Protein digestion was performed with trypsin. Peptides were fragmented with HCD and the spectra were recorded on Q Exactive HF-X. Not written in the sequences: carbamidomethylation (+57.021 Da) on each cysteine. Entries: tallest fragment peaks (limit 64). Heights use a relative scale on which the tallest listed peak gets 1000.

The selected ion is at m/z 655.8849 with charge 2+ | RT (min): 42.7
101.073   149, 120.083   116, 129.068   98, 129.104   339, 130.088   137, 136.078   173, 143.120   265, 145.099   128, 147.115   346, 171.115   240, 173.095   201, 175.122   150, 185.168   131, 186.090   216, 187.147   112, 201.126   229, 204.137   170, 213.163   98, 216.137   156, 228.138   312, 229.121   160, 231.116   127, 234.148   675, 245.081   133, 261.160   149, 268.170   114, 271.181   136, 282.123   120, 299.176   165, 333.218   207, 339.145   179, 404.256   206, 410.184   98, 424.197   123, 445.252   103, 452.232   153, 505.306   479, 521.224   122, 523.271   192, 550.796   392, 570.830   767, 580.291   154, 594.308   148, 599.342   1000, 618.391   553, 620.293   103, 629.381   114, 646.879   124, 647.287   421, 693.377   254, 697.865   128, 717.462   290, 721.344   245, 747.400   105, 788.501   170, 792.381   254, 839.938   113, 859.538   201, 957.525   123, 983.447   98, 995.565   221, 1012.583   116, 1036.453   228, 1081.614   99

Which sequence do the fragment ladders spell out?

Precursor neutral mass is 1309.755 Da (m/z 655.8849, charge state 2+).

y ions: C-terminus first, starting mass water plus a proton (19.018):
y1 147.115: +128.097 = K
y2 234.148: +87.033 = S
y3 333.218: +99.070 = V
y4 404.256: +71.038 = A
y5 505.306: +101.050 = T
y6 618.391: +113.085 = L/I
y7 717.462: +99.071 = V
y8 788.501: +71.039 = A
y9 859.538: +71.037 = A
From the final y ion to the whole peptide (MH+): 451.22 = an unread stretch

Start at 1.007 (a proton) and follow the b series from the N-terminus:
b2 171.115: +170.108 = maybe A + V, or G + L/I; order not shown
b3 228.138: +57.023 = G
b4 299.176: +71.038 = A
b5 452.232: +153.056 = H(+15.99)
b6 523.271: +71.039 = A
b7 594.308: +71.037 = A
b8 693.377: +99.069 = V

Partial sequence: [gap 170.108]GAH(ox)AAVLTAVSK. I and L are not distinguished.

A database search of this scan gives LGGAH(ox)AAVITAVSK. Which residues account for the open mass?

LG weighs 170.106, for the gap of 170.108.
Whole peptide: calculated 1309.735 Da, measured 1309.755.

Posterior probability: 90%
Ion assignments:
y13++: 599.342
y12++: 570.830
y2: 234.148
y6: 618.391
y5: 505.306
y1: 147.115
y1-H2O: 129.104
b3: 228.138
y7: 717.462
a2: 143.120
b8: 693.377
b2: 171.115
y10-NH3: 995.565
internal-GGA: 186.090
y3: 333.218
y4: 404.256
y9: 859.538
internal-TA: 173.095
b6: 523.271
internal-GGAH(ox): 339.145
y8: 788.501
b4: 299.176
y2-H2O: 216.137
b5: 452.232
internal-GA-CO: 101.073
b7: 594.308
y1-NH3: 130.088
a4: 271.181
internal-VI-CO: 185.168
internal-TA-CO: 145.099
precursor-H2O++: 646.879
internal-GAH(ox): 282.123
b10-H2O++: 445.252
internal-VI: 213.163
internal-GA: 129.068